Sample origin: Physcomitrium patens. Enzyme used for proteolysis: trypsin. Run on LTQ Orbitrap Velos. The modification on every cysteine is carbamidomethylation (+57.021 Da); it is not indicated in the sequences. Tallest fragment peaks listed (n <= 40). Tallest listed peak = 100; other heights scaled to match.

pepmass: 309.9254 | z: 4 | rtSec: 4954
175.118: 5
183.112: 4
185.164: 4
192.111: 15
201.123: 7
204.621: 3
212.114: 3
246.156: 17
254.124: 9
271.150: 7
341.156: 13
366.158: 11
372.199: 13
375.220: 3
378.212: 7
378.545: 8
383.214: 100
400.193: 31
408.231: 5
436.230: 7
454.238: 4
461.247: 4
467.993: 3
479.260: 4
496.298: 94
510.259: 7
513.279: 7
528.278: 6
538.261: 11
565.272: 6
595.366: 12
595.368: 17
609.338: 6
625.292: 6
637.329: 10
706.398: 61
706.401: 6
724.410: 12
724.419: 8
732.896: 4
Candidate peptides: {"NRELEVIHAR": "very high, 99%"}
Calculated mass: 1235.6735 Da; Explained intensity: 72%; Backbone bonds with an ion: 8 of 9; Observed mass: 1235.672 Da; Order taken from the database: N1-R2
Matched peaks: [(175.118, "y1"), (246.156, "y2"), (383.214, "y3"), (192.111, "y3 2+"), (496.298, "y4"), (595.368, "y5"), (724.410, "y6"), (271.150, "b2"), (400.193, "b3"), (513.279, "b4"), (706.398, "y6-H2O"), (254.124, "b2-NH3"), (625.292, "b5-NH3"), (372.199, "a3"), (479.260, "int. EVIH"), (528.278, "int. RELE")]